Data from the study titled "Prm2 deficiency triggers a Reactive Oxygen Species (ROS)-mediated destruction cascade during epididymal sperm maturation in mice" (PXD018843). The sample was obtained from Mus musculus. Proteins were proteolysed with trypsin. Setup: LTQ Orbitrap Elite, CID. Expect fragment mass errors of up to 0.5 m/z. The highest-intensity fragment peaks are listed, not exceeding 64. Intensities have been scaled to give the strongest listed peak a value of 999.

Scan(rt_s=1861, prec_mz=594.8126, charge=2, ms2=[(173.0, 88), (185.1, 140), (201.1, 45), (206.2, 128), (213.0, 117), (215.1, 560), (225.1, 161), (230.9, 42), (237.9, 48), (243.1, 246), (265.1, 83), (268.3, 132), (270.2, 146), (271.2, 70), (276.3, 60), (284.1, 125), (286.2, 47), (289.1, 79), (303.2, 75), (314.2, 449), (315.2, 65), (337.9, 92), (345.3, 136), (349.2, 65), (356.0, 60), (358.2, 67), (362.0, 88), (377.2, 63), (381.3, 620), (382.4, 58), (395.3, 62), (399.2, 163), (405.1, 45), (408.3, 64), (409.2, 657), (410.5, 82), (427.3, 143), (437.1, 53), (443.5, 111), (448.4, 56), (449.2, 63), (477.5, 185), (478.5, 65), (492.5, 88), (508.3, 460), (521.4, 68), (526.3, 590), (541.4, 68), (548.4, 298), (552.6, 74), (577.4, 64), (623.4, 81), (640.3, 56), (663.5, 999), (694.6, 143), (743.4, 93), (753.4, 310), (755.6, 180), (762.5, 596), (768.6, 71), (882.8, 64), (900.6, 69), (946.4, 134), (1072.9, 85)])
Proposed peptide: ELALVDADTNK (very strong, 99%)
Formula: C50H85N13O20 | Monoisotopic mass: 1187.6034 Da | Share of listed intensity explained: 58%
Assigned peaks: {"362.0": "y3", "477.5": "y4", "548.4": "y5", "663.5": "y6", "762.5": "y7", "946.4": "y9", "243.1": "b2", "314.2": "b3", "427.3": "b4", "526.3": "b5", "345.3": "y3-17", "225.1": "b2-18", "409.2": "b4-18", "508.3": "b5-18", "623.4": "b6-18", "215.1": "a2", "286.2": "a3", "399.2": "a4", "900.6": "a9", "478.5": "y4 M+1"}